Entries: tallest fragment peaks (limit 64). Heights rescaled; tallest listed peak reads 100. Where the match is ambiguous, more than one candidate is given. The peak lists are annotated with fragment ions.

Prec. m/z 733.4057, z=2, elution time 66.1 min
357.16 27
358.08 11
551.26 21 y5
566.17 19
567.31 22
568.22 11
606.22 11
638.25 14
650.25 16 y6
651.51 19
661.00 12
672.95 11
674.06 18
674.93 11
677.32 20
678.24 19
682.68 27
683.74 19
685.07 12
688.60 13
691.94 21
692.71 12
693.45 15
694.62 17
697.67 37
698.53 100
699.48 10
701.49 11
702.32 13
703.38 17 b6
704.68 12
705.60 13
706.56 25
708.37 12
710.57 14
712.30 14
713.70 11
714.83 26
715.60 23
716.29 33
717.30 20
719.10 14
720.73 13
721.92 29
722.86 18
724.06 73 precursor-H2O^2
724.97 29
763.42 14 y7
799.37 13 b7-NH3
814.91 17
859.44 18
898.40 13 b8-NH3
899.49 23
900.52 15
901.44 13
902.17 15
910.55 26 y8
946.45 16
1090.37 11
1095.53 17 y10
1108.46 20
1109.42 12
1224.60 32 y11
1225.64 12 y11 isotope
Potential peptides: {"LQENAFIVGAYLK": 0.99}
Modifications: none
Formula: C69H108N16O19
Monoisotopic mass: 1464.7977 Da
Error: -0.6 ppm
Measured neutral mass: 1464.797 Da

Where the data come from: The protease used was trypsin. Tandem mass spectra were obtained by CID. Fragments were measured at unit resolution, so match them within 0.5 m/z.